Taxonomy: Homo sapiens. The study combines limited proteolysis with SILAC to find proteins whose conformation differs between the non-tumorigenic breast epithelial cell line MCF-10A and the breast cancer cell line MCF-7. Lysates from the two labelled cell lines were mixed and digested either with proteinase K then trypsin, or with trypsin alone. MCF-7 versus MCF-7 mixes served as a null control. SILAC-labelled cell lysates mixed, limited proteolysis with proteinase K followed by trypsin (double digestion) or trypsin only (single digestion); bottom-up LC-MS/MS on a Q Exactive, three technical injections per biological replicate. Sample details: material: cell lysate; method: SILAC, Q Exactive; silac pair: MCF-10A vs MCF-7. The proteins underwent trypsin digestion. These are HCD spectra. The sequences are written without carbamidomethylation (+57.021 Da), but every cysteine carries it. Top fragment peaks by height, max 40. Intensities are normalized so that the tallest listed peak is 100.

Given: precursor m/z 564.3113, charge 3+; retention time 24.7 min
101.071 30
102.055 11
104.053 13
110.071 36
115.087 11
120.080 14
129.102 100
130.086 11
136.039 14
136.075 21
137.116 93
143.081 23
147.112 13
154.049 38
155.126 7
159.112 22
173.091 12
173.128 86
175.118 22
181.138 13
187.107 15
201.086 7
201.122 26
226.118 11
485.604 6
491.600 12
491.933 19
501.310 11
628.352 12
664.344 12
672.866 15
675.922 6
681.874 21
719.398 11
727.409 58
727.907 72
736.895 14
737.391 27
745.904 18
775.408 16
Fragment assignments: y1 at 147.112 | y5 at 628.352 | y12++ at 681.874 | y13++ at 745.904 | b2 at 201.122 | y1-H2O at 129.102 | y1-NH3 at 130.086 | y12-H2O++ at 672.866 | y13-H2O++ at 736.895 | y13-NH3++ at 737.391 | a2 at 173.128 | imm. Q at 101.071 | imm. H at 110.071 | imm. F at 120.080
Shortlist:
1) SLQGKSTTLFSRHTK	highly likely
PTMs: none
Chemical formula: C73H123N23O23
Precursor error: -2.4 ppm
Matched intensity: 43%
Protein match: ATP-citrate synthase (ACLY, P53396)
Position in protein: 484-498
Precursor neutral mass: 1689.912 Da
Order taken from the database: S1-L2, G4-F10, S11-T14